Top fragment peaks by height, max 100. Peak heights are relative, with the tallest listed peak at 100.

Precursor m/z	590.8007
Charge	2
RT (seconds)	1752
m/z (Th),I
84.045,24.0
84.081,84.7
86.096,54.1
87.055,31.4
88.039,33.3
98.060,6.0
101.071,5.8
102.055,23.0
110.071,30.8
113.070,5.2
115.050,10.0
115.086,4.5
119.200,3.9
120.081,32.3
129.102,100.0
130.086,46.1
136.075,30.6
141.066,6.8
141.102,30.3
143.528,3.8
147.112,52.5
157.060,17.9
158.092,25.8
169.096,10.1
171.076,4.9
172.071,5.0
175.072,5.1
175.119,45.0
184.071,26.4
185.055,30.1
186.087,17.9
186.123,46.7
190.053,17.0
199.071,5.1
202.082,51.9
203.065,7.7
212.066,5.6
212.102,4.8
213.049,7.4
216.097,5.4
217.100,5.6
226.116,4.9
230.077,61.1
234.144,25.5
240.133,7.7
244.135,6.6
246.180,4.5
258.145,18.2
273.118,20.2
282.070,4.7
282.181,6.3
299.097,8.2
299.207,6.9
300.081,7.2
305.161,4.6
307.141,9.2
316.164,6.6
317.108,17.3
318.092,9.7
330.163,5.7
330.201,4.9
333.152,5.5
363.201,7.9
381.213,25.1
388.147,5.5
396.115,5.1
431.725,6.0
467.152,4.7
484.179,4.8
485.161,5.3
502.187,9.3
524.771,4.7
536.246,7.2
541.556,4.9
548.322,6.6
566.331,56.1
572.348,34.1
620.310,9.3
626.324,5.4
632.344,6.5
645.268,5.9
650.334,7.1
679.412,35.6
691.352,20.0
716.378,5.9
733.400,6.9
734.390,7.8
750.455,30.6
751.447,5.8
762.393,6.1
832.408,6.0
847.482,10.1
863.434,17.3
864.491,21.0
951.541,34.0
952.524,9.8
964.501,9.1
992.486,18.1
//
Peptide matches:
#1 NDSNAIK(cam)FSK, probability 90%
Mods: carbamidomethylation on K7 | Theoretical neutral mass: 1179.5884 Da | Matched intensity: 51% | From protein: ADP/ATP translocase (MEDL_43957, A0A8S3TBB4) | Species: Mytilus edulis | Precursor neutral mass: 1179.587 Da
Annotation:
84.081  K-17 immonium
86.096  L/I immonium
87.055  a1
88.039  D immonium
120.081  F immonium
129.102  y1-18
130.086  y1-17
147.112  y1
202.082  a2
212.066  b2-18
213.049  b2-17
230.077  b2
234.144  y2
273.118  SNA internal
299.097  b3-18
300.081  b3-17
317.108  b3
363.201  y3-18
381.213  y3
388.147  DSNA internal
484.179  b5-18
485.161  b5-17
502.187  b5
524.771  y9-18^2
548.322  y4-18
566.331  y4
679.412  y5
750.455  y6
864.491  y7

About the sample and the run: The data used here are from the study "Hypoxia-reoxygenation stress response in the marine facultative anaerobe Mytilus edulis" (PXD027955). organism=Mytilus edulis. The sample: material: digestive gland mitochondria; extract: phosphoprotein enrichment; treatment: hypoxia-reoxygenation (10 min anoxia, 15 min reoxygenation). Digest: trypsin. The mass spectrometer used for acquisition was Q Exactive.